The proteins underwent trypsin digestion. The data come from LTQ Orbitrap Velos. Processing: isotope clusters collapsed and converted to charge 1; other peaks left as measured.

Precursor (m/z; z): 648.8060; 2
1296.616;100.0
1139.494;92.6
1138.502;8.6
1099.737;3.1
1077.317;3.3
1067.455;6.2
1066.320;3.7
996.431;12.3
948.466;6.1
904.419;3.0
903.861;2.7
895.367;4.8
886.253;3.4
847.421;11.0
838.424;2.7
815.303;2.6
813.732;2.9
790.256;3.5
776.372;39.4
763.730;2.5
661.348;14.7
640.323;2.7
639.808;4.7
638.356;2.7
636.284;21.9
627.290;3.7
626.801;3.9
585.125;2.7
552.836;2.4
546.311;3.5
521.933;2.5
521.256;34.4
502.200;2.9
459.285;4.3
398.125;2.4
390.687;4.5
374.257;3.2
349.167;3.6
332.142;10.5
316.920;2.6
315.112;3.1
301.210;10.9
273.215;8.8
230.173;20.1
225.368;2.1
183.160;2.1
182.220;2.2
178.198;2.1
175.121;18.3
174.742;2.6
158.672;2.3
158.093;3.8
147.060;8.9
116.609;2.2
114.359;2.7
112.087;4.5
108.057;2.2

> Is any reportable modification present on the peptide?
Yes, it carries a TMT 6/10/11-plex tag on the N-terminus and propionamide on C9.

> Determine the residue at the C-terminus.
Arginine [R].

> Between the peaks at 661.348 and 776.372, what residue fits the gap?
The spacing of 115.024 matches aspartate (D), whose residue mass is 115.027.

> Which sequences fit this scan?
(+229.16)-ATGSDDATC(+71.04)R
Conf.: 0.99

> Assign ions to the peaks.
- 112.09: imm(R-NH3)
- 158.09: y1-NH3
- 175.12: y1
- 230.17: tag ion
- 273.22: a1
- 301.21: b1
- 332.14: y2-NH3
- 349.17: y2
- 374.26: a2
- 459.29: b3
- 521.26: y4
- 546.31: b4
- 636.28: y5
- 639.81: p-H2O^2
- 661.35: b5
- 776.37: b6
- 847.42: b7
- 895.37: y8
- 948.47: b8
- 996.43: y9
- 1296.62: p

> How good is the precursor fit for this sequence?
The error is -0.3 ppm, given a calculated m/z of 648.8062.

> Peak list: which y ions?
y1, y2, y4, y5, y8 and y9.

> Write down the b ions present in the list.
b1, b3, b4, b5, b6, b7 and b8.

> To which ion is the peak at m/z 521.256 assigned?
The peak at m/z 521.256 is y4: the last 4 residues (ATCR), charge 1+.